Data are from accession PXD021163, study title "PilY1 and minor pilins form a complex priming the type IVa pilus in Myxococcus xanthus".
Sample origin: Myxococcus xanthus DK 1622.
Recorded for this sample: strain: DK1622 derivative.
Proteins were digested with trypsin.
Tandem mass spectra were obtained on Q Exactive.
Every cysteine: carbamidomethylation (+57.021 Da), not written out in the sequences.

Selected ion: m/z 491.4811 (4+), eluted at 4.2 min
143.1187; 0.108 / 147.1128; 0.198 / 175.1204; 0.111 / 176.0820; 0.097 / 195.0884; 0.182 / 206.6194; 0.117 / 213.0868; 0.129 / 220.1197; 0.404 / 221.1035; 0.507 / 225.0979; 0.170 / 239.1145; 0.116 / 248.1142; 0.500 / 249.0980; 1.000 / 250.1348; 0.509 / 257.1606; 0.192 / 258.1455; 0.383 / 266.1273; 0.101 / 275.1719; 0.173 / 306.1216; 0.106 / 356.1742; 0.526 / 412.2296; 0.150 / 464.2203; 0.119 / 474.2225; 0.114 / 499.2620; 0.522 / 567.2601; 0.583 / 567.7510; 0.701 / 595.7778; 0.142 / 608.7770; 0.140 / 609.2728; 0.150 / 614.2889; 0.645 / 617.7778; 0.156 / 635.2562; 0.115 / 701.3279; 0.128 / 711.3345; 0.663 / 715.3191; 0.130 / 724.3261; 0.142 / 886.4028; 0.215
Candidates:
1. QHGQSNVREDTPDSHQK (0.99)
Molecular formula: C78H123N29O31 | Error: +0.7 ppm | Intensity explained: 75% | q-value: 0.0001 | Organism: Myxococcus xanthus | Order not fixed by the main ion series: Q1-H2, G3-T11
Explained peaks:
143.1187; 0.108 "?" / 147.1128; 0.198 "y1" / 175.1204; 0.111 "?" / 176.0820; 0.097 "?" / 195.0884; 0.182 "HG internal" / 206.6194; 0.117 "y3(2+)" / 213.0868; 0.129 "PD internal" / 220.1197; 0.404 "?" / 221.1035; 0.507 "?" / 225.0979; 0.170 "SH internal" / 239.1145; 0.116 "?" / 248.1142; 0.500 "b2-H2O" / 249.0980; 1.000 "b2-NH3" / 250.1348; 0.509 "y4(2+)" / 257.1606; 0.192 "y2-H2O" / 258.1455; 0.383 "y2-NH3" / 266.1273; 0.101 "b2" / 275.1719; 0.173 "y2" / 306.1216; 0.106 "b3-NH3" / 356.1742; 0.526 "y6(2+)" / 412.2296; 0.150 "y3" / 464.2203; 0.119 "?" / 474.2225; 0.114 "?" / 499.2620; 0.522 "y4" / 567.2601; 0.583 "b10-H2O(2+)" / 567.7510; 0.701 "b10-NH3(2+)" / 595.7778; 0.142 "?" / 608.7770; 0.140 "?" / 609.2728; 0.150 "?" / 614.2889; 0.645 "y5" / 617.7778; 0.156 "b11-H2O(2+)" / 635.2562; 0.115 "b6-NH3" / 701.3279; 0.128 "?" / 711.3345; 0.663 "y6" / 715.3191; 0.130 "?" / 724.3261; 0.142 "?" / 886.4028; 0.215 "?"